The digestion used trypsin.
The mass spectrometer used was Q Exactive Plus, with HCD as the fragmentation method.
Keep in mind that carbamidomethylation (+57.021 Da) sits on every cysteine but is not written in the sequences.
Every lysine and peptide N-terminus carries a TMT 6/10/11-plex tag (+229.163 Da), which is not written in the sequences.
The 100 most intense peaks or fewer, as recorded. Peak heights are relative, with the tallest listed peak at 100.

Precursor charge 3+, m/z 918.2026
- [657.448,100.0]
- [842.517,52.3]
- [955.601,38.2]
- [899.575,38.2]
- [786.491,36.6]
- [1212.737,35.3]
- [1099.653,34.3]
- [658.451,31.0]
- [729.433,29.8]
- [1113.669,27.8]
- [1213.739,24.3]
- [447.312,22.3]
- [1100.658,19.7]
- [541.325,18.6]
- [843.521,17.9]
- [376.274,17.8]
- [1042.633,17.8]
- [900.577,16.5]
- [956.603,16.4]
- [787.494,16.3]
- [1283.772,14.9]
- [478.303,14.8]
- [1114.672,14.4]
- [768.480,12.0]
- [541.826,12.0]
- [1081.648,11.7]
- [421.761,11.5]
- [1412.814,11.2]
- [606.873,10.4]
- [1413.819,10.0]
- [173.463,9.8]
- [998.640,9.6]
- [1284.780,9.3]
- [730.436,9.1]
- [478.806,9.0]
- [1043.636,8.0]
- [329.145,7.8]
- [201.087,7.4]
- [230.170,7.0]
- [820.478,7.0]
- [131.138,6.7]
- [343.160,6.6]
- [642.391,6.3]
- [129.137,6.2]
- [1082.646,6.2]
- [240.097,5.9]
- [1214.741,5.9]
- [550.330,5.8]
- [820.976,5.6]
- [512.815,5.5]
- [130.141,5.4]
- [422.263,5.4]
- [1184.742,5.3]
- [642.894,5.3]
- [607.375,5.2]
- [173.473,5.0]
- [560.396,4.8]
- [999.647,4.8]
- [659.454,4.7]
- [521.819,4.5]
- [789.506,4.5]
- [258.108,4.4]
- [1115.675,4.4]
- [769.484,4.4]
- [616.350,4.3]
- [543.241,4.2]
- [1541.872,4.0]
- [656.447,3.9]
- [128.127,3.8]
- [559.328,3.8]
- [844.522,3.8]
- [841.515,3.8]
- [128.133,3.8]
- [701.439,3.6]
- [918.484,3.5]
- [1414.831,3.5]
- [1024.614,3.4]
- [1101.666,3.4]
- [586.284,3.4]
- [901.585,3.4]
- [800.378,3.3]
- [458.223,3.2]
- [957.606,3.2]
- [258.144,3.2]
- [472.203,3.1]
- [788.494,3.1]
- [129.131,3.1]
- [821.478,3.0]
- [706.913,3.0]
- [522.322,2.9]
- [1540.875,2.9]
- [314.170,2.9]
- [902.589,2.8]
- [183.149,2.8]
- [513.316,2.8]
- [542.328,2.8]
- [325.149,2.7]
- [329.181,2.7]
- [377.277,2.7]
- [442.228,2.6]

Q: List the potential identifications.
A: VTEGLLLSGIAEQVDVIEPIAK
Probability: 99%
Could also be: none

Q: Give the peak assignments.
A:
  128.127 reporter ion
  128.133 reporter ion
  129.131 reporter ion
  129.137 reporter ion
  130.141 reporter ion
  131.138 reporter ion
  201.087 int AE
  230.170 cleaved tag
  240.097 int EQ-18
  258.108 int EQ
  258.144 int LSG
  314.170 int IAE
  329.145 int AEQ
  329.181 int SGIA
  343.160 int QVD
  376.274 y1
  377.277 y1 M+1
  442.228 int IAEQ
  447.312 y2
  472.203 int EQVD
  559.328 b3
  560.396 y3
  606.873 y9^2
  607.375 y9^2 M+1
  616.350 b4
  657.448 y4
  658.451 y4 M+1
  659.454 y4 M+2
  701.439 a5
  729.433 b5
  730.436 b5 M+1
  768.480 y5-18
  769.484 y5-18 M+1
  786.491 y5
  787.494 y5 M+1
  788.494 y5 M+2
  842.517 b6
  843.521 b6 M+1
  844.522 b6 M+2
  899.575 y6
  900.577 y6 M+1
  901.585 y6 M+2
  902.589 y6 M+3
  955.601 b7
  956.603 b7 M+1
  957.606 b7 M+2
  998.640 y7
  999.647 y7 M+1
  1024.614 b8-18
  1042.633 b8
  1043.636 b8 M+1
  1081.648 b9-18
  1082.646 b9-18 M+1
  1099.653 b9
  1100.658 b9 M+1
  1101.666 b9 M+2
  1113.669 y8
  1114.672 y8 M+1
  1115.675 y8 M+2
  1184.742 a10
  1212.737 b10
  1213.739 b10 M+1
  1214.741 b10 M+2
  1283.772 b11
  1284.780 b11 M+1
  1412.814 b12
  1413.819 b12 M+1
  1414.831 b12 M+2
  1540.875 b13
  1541.872 b13 M+1

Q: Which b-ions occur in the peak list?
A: b3, b4, b5, b6, b7, b8, b9, b10, b11, b12 and b13.

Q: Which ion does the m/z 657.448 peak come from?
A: The ion y4 accounts for m/z 657.448: the last 4 residues (PIAK), charge 1+.

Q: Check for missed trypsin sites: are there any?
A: Missed sites: 0.